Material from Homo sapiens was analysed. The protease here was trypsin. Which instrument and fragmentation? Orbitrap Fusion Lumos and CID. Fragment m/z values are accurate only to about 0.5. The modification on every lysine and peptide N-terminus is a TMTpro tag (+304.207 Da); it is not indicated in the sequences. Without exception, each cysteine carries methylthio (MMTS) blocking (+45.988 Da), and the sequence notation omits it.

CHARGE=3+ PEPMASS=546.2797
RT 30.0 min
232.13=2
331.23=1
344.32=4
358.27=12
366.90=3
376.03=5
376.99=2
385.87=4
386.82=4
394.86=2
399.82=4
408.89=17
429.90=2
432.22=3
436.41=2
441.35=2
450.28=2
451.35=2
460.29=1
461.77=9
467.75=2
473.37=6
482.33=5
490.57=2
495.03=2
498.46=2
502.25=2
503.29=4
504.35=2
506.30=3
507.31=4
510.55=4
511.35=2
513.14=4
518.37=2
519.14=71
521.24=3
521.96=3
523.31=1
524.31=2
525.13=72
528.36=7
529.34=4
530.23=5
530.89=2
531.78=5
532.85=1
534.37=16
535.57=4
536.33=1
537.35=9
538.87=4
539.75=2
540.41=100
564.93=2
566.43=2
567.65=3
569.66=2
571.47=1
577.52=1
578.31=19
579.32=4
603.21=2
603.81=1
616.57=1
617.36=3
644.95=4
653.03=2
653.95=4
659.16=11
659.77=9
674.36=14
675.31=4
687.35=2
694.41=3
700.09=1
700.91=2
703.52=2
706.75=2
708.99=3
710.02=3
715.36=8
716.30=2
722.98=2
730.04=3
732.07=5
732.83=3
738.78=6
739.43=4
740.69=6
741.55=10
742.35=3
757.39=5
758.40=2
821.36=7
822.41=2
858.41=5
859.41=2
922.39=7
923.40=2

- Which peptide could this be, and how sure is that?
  {"MAAHTM[Oxidation]GNATVGR": "99%"}

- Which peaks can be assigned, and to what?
  b4++ at 358.27 | b5++ at 408.89 | y4 at 432.22 | y9++ at 461.77 | y5 at 503.29 | b2 at 507.31 | y10++ at 530.23 | parent-H2O+++ at 540.41 | b3 at 578.31 | b3 isotope at 579.32 | y6 at 617.36 | y7 at 674.36 | y7 isotope at 675.31 | b4 at 715.36 | b4 isotope at 716.30 | y8 at 821.36 | y8 isotope at 822.41 | y9 at 922.39 | y9 isotope at 923.40

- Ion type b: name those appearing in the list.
  b2, b3, b4 and b5.

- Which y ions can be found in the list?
  y4, y5, y6, y7, y8, y9 and y10.

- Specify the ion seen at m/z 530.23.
  m/z 530.23 is assigned as y10++, that is, the last 10 residues (HTMGNATVGR), charge 2+.

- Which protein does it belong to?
  Lamina-associated polypeptide 2, isoform alpha (TMPO, P42166), residues 638 to 650.